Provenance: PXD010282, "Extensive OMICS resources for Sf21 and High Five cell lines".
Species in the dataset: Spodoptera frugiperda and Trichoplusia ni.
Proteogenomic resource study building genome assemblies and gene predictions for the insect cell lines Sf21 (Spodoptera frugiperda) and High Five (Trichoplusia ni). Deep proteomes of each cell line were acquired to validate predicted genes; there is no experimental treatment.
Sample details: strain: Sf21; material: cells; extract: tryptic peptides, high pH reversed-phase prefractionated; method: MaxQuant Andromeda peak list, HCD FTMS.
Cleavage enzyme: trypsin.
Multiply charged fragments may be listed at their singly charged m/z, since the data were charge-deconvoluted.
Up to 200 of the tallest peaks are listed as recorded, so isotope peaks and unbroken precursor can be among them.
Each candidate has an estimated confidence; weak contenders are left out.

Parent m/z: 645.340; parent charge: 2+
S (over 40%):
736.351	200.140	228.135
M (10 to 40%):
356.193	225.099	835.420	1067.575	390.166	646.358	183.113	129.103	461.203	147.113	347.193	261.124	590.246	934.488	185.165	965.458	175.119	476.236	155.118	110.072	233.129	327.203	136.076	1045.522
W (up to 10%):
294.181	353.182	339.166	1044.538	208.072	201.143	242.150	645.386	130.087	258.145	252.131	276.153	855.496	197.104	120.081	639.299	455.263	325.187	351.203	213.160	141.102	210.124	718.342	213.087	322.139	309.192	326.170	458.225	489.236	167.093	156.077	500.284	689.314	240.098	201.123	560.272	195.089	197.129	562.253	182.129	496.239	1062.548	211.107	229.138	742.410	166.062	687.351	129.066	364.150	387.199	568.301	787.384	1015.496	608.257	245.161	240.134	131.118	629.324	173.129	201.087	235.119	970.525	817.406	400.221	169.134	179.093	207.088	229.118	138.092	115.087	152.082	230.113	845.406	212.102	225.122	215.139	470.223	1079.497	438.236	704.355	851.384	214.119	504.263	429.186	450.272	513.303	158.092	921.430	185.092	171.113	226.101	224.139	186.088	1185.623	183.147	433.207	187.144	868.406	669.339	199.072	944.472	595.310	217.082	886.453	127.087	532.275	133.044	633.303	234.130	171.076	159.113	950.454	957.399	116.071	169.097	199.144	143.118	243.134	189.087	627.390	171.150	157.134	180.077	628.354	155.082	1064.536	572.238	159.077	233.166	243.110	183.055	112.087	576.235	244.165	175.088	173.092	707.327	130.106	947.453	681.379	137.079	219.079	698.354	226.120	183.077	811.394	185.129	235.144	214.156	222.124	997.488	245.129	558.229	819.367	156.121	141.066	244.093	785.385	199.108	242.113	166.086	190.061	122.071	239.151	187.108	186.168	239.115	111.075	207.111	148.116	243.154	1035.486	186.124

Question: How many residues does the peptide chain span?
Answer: Residues: 11.

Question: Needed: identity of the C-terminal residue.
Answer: Lysine, symbol K.

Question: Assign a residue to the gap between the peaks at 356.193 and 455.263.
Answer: With a residue mass of 99.068, valine (V) matches the gap of 99.070.

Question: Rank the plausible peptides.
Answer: {"NLQVVPYEAEK": "99%"}

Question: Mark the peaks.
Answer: 129.103 y1-H2O, 130.087 y1-NH3, 130.106 y1-H2O isotope, 136.076 imm. Y, 137.079 imm. Y isotope, 147.113 y1, 148.116 y1 isotope, 169.134 VP-CO internal, 171.150 VV-CO internal, 173.092 EA-CO internal, 183.077 EA-H2O internal, 197.129 VP internal, 199.144 VV internal, 200.140 a2, 201.087 EA internal, 201.143 a2 isotope, 210.124 b2-H2O, 211.107 b2-NH3, 214.156 LQ-CO internal, 228.135 b2, 229.138 b2 isotope, 233.129 PY-CO internal, 234.130 PY-CO internal isotope, 242.150 LQ internal, 243.154 LQ internal isotope, 258.145 y2-H2O, 261.124 PY internal, 276.153 y2, 327.203 QVV internal, 339.166 b3-NH3, 347.193 y3, 356.193 b3, 364.150 YEA internal, 390.166 PYE internal, 438.236 b4-NH3, 455.263 b4, 458.225 y4-H2O, 461.203 PYEA internal, 476.236 y4, 489.236 VPYE internal, 590.246 PYEAE internal, 639.299 y5, 718.342 y6-H2O, 736.351 y6, 817.406 y7-H2O, 835.420 y7, 934.488 y8, 1044.538 y9-H2O, 1045.522 y9-NH3, 1062.548 y9

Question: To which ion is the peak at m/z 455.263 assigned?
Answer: You are looking at b4 at m/z 455.263, which corresponds to the first 4 residues (NLQV), charge 1+.

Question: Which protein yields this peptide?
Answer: Transport and Golgi organization protein 1 isoform X1 (LOC118265487, A0A9R0EHA3, Spodoptera frugiperda), residues 99 to 109 (other genes whose proteins hold it: 1).

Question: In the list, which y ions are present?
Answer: y1, y2, y3, y4, y5, y6, y7, y8 and y9.

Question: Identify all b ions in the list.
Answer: b2, b3 and b4.